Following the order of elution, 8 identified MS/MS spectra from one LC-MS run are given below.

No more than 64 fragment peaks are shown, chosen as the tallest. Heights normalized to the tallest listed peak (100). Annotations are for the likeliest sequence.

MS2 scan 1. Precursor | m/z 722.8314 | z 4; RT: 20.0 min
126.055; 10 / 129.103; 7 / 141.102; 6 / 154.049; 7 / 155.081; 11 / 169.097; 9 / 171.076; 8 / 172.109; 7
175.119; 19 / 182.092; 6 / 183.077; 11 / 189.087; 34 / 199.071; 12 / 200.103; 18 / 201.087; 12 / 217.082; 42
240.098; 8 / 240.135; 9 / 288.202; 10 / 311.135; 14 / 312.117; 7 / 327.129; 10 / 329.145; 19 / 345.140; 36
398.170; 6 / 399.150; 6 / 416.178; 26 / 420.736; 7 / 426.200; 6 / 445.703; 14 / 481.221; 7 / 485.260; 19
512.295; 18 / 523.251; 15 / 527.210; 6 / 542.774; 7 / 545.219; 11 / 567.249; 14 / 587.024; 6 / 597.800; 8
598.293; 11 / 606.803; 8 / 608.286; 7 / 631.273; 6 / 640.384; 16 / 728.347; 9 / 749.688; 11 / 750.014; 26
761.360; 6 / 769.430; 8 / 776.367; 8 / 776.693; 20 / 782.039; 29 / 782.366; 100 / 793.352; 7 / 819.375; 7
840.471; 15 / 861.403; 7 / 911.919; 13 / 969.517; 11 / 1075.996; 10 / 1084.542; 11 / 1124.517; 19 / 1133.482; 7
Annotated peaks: 141.102 (PA-CO internal), 169.097 (PA internal), 172.109 (QA-CO internal), 175.119 (y1), 183.077 (AE-H2O internal), 189.087 (a2), 199.071 (b2-H2O), 200.103 (QA internal), 201.087 (AE internal), 217.082 (b2), 240.135 (PAA internal), 288.202 (y2), 311.135 (EQA-H2O internal), 327.129 (b3-H2O), 329.145 (EQA internal), 345.140 (b3), 398.170 (b4-H2O), 399.150 (b4-NH3), 416.178 (b4), 420.736 (y7^2), 426.200 (QAEP internal), 485.260 (y8^2), 512.295 (y4), 523.251 (PPAAAD internal), 527.210 (b5-H2O), 545.219 (b5), 597.800 (y10-NH3^2), 640.384 (y5), 749.688 (y21^3), 769.430 (y6), 782.039 (y22^3), 840.471 (y7), 969.517 (y8)
Top candidate: SEQAEPPAAADTHEAGDQNEAEKSHLR
Chance of being right: 90%

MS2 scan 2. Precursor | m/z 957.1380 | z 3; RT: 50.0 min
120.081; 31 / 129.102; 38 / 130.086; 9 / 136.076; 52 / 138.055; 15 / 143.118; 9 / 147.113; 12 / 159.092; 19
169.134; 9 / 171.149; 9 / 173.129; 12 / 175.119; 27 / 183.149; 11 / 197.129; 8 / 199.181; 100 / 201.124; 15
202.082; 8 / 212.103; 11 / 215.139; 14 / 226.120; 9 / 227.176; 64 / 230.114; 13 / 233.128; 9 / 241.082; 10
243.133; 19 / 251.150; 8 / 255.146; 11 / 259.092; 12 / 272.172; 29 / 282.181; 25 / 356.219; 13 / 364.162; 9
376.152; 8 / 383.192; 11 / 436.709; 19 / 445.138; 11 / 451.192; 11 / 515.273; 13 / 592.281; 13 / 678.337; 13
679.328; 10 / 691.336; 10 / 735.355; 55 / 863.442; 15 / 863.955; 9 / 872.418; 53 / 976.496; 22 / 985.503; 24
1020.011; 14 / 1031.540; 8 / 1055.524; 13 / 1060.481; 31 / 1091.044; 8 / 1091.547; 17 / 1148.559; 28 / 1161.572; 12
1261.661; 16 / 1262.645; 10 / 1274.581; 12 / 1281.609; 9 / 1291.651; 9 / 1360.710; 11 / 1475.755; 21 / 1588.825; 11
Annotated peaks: 136.076 (immonium Y), 159.092 (immonium W), 175.119 (y1), 199.181 (a2), 212.103 (AAS-H2O internal), 215.139 (LE-CO internal), 227.176 (b2), 230.114 (AAS internal), 241.082 (EE-H2O internal), 243.133 (LE internal), 251.150 (HI internal), 255.146 (y2-NH3), 259.092 (EE internal), 272.172 (y2), 356.219 (b3), 364.162 (PEH internal), 436.709 (y7^2), 451.192 (SPEH internal), 515.273 (y4), 678.337 (y5), 735.355 (y6), 863.442 (y14^2), 872.418 (y7), 976.496 (y16^2), 985.503 (y8), 1020.011 (y17^2), 1055.524 (y18^2), 1091.044 (y19^2), 1091.547 (y19^2 isotope), 1148.559 (y9), 1261.661 (y10), 1360.710 (y11), 1475.755 (y12), 1588.825 (y13)
Top candidate: ILEEGM[Oxidation]AASPEHIDVIYLHGYGWPR
Chance of being right: 99%

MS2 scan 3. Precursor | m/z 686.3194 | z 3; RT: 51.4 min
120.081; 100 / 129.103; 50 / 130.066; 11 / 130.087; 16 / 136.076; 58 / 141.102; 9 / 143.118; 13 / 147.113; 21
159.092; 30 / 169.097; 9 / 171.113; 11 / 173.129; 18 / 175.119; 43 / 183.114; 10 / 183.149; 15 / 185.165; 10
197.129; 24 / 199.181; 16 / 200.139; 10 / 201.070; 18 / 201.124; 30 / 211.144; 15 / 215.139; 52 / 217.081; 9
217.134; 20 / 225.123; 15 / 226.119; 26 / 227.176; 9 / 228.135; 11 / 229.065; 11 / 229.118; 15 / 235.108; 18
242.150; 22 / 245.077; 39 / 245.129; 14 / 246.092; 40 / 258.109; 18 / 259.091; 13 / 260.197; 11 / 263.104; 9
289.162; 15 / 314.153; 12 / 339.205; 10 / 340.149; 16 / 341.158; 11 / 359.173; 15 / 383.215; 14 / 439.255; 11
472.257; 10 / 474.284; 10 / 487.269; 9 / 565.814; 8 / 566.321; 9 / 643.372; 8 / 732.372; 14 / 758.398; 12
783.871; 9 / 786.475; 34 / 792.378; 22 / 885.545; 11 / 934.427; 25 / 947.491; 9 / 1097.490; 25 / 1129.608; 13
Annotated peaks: 120.081 (immonium F), 136.076 (immonium Y), 159.092 (immonium W), 175.119 (y1), 229.065 (b2-NH3), 246.092 (b2), 359.173 (b3), 474.284 (y3), 487.269 (PFNK internal), 732.372 (y5), 783.871 (y12-NH3^2), 792.378 (y12^2), 934.427 (y7), 1097.490 (y8)
Top candidate: MNLDPFNKYSDEEIWR
Chance of being right: 99%

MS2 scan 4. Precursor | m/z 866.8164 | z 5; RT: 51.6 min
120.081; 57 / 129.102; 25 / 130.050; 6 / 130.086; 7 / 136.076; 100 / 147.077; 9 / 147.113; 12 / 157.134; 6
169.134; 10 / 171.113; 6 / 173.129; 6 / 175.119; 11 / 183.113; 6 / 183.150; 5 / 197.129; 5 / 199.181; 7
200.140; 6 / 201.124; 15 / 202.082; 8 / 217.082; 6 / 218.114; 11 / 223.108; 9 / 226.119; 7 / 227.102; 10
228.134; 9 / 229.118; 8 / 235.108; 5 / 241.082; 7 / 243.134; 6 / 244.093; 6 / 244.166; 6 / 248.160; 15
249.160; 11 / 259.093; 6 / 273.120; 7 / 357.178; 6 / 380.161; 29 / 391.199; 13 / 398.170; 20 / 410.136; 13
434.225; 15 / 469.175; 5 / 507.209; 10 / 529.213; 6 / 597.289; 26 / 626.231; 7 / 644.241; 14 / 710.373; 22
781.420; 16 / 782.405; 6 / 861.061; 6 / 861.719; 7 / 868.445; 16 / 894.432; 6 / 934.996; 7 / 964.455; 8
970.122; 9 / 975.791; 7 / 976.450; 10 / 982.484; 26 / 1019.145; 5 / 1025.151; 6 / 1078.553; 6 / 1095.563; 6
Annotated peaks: 120.081 (immonium F), 129.102 (y1-H2O), 130.086 (y1-NH3), 136.076 (immonium Y), 147.113 (y1), 169.134 (PV-CO internal), 173.129 (LS-CO internal), 183.113 (LS-H2O internal), 197.129 (PV internal), 200.140 (NL-CO internal), 201.124 (LS internal), 202.082 (NS internal), 217.082 (SE internal), 227.102 (EP internal), 228.134 (NL internal), 241.082 (b2-H2O), 243.134 (IE internal), 244.093 (QD internal), 248.160 (y2), 259.093 (b2), 273.120 (NSA internal), 357.178 (IEN internal), 391.199 (YIN internal), 434.225 (y4), 597.289 (y5), 710.373 (y6), 868.445 (y8), 975.791 (b26^3), 982.484 (y9), 1095.563 (y10)
Top candidate: EEQDNEANKTEEPSKGEKPVIENLSEFYINSAIYGETK
Chance of being right: 90%

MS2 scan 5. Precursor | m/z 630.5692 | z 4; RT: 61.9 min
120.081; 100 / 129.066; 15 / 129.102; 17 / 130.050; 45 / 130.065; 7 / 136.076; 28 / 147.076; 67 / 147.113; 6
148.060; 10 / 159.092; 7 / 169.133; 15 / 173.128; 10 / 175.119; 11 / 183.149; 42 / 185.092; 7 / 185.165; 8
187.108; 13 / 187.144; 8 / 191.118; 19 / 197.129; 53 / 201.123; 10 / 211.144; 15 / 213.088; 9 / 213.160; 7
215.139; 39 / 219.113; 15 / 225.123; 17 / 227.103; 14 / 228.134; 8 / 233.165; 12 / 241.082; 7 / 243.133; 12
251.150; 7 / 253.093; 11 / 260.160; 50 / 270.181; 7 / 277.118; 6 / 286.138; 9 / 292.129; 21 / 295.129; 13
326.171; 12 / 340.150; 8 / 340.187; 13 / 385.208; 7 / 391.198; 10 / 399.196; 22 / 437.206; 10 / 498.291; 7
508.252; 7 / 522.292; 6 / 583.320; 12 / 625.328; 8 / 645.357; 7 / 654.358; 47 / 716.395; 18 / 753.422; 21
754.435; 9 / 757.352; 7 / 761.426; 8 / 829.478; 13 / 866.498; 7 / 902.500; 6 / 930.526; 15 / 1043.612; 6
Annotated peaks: 120.081 (immonium F), 129.102 (y1-H2O), 147.113 (y1), 215.139 (a2), 225.123 (b2-H2O), 243.133 (b2), 326.171 (IDP internal), 340.150 (b3-H2O), 391.198 (KDF internal), 399.196 (y3), 437.206 (b4-H2O), 583.320 (y5), 654.358 (y6), 753.422 (y7), 866.498 (y8)
Top candidate: EIDPIFGTM[Oxidation]KDFENLVAAIHDK
Chance of being right: 90%

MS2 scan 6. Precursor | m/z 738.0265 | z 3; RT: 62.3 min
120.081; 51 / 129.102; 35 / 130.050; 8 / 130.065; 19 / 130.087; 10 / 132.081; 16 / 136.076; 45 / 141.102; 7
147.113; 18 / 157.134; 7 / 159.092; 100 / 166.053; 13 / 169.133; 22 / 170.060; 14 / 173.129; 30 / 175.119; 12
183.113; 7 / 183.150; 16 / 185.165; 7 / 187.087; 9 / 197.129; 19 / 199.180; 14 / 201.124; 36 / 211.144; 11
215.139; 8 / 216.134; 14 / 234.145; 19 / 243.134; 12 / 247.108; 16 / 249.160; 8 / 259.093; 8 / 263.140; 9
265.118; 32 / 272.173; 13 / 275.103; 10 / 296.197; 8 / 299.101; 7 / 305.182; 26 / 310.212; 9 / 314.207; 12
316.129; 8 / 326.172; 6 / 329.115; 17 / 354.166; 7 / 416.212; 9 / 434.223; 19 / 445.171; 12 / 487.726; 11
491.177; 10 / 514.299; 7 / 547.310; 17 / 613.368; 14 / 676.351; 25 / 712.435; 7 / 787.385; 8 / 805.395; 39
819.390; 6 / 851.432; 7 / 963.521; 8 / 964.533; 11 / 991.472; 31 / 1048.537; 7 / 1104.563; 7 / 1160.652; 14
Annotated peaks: 129.102 (y1-H2O), 130.087 (y1-NH3), 136.076 (immonium Y), 147.113 (y1), 159.092 (immonium W), 215.139 (IE-CO internal), 216.134 (y2-H2O), 234.145 (y2), 243.134 (IE internal), 259.093 (EE internal), 265.118 (a2), 275.103 (b2-H2O), 305.182 (y3), 316.129 (WE internal), 416.212 (y4-H2O), 434.223 (y4), 445.171 (WEE internal), 487.726 (y8-NH3^2), 491.177 (b4-H2O), 547.310 (y5), 676.351 (y6), 787.385 (y7-H2O), 805.395 (y7), 819.390 (b7-H2O), 991.472 (y8), 1104.563 (y9)
Top candidate: EYDTSKIEAALWEEIEASK
Chance of being right: 99%

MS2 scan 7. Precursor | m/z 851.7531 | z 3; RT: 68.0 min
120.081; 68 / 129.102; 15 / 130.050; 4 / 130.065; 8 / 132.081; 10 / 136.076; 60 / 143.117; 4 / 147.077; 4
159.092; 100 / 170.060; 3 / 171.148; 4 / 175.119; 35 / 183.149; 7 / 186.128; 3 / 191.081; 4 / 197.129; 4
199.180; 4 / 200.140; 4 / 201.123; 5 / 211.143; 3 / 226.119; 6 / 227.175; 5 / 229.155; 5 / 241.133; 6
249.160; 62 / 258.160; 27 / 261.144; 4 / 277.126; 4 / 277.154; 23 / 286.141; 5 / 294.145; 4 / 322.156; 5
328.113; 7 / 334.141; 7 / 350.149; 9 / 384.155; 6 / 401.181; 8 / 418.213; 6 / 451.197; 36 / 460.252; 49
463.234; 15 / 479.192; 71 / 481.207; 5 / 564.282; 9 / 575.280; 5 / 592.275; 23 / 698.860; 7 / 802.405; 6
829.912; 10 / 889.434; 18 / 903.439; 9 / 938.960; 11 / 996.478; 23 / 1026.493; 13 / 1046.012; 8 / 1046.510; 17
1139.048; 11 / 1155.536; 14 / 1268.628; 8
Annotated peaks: 120.081 (immonium F), 136.076 (immonium Y), 159.092 (immonium W), 175.119 (y1), 249.160 (a2), 277.154 (b2), 286.141 (VDA internal), 322.156 (YW-CO internal), 334.141 (DAF internal), 350.149 (YW internal), 401.181 (WVD internal), 460.252 (y4), 463.234 (b3), 481.207 (DAFF internal), 575.280 (y5), 698.860 (y12^2), 802.405 (y7), 829.912 (y14^2), 889.434 (y8), 903.439 (y15^2), 938.960 (y16^2), 996.478 (y17^2), 1026.493 (y9), 1046.012 (y18^2), 1046.510 (y18^2 isotope), 1139.048 (y19^2), 1155.536 (y10), 1268.628 (y11)
Top candidate: LYWVDAFFDKIEHSNLDGLDR
Chance of being right: 99%

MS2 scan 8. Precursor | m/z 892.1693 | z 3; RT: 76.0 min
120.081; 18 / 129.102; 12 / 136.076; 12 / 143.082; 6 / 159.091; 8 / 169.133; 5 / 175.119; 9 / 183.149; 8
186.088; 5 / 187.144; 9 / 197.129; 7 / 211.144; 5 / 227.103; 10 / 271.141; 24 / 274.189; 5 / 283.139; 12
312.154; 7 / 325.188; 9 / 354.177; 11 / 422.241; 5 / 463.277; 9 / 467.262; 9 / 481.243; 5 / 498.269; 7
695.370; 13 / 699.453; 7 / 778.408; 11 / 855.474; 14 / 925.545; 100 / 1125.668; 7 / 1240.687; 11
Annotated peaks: 120.081 (immonium F), 143.082 (b2), 169.133 (VP-CO internal), 175.119 (y1), 183.149 (PL-CO internal), 186.088 (GQ internal), 197.129 (VP internal), 211.144 (PL internal), 227.103 (PE internal), 271.141 (b3), 274.189 (y2), 283.139 (PGQ internal), 325.188 (INP internal), 354.177 (PGQA internal), 463.277 (y8^2), 467.262 (PGQAL internal), 481.243 (b5-NH3), 498.269 (b5), 699.453 (y6), 855.474 (b8), 925.545 (y8), 1125.668 (y10), 1240.687 (y11)
Top candidate: AAQINPLFPGQALLDTVPEIQALVR
Chance of being right: 90%

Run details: Derived from Mus musculus. Recorded for this sample: material: kidney mitochondrial membranes; genotype: wild type; health: healthy; time: age 4-5 weeks. The proteins had been digested by trypsin. The spectra come from Q Exactive HF, and fragmentation was by HCD.